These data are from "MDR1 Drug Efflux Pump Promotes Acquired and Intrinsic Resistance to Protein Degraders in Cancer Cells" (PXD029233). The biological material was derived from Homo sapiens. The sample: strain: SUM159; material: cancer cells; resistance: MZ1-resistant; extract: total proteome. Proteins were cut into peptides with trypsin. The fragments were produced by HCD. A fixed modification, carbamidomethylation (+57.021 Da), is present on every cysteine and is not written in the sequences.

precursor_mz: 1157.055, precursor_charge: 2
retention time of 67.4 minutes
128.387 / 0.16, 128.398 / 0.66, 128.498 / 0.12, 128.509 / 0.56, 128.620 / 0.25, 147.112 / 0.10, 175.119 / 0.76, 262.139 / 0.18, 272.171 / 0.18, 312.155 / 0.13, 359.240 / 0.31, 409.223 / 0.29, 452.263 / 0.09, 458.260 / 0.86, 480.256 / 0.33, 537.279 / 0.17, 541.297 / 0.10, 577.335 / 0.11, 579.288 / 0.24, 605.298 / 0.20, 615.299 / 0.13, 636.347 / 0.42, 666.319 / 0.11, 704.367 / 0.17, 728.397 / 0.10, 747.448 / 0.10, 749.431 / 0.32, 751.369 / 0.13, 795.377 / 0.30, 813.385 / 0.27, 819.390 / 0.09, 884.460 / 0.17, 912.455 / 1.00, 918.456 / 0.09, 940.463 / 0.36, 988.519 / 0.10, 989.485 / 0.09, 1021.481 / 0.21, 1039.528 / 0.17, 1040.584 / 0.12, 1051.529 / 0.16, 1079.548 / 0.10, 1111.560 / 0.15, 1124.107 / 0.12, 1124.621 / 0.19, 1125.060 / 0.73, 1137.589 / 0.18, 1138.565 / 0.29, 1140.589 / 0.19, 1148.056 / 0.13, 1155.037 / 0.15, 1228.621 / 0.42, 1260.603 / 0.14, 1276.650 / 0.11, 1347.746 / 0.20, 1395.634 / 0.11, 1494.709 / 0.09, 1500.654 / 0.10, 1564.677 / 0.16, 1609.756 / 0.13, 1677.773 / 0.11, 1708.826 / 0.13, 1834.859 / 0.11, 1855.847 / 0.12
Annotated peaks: 147.112 (y1 +K); 262.139 (y2 +D); 458.260 (y4 +PV); 605.298 (y5 +M(ox)); 704.367 (y6 +V); 819.390 (y7 +D); 918.456 (y8 +V); 1564.677 (y15); 1677.773 (y16 +I); 1021.481 (y20 2+); 409.223 (b4); 480.256 (b5 +A); 537.279 (b6 +G); 636.347 (b7 +V); 749.431 (b8 +I); 1079.548 (b11 +SNE); 1395.634 (b15); 1494.709 (b16 +V); 1609.756 (b17 +D); 1708.826 (b18 +V); 1855.847 (b19 +M(ox)); 541.297 (y5-CH4SO); 989.485 (y20-CH4SO 2+); 452.263 (a5); 1125.060 (p-CH4SO 2+); 1148.056 (p-H2O 2+); 312.155 (int PVD)
Top candidate: TAVHAGVISNESGGDVDVM(ox)PVDK (prob. 0.99)
Modified residues: oxidation on M19
Formula: C96H157N27O37S
Calculated mass: 2312.0954 Da
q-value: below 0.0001
Observed mass: 2312.095 Da
Stretches of unproven order: T1-V3, S9-E11, S12-D15, P20-V21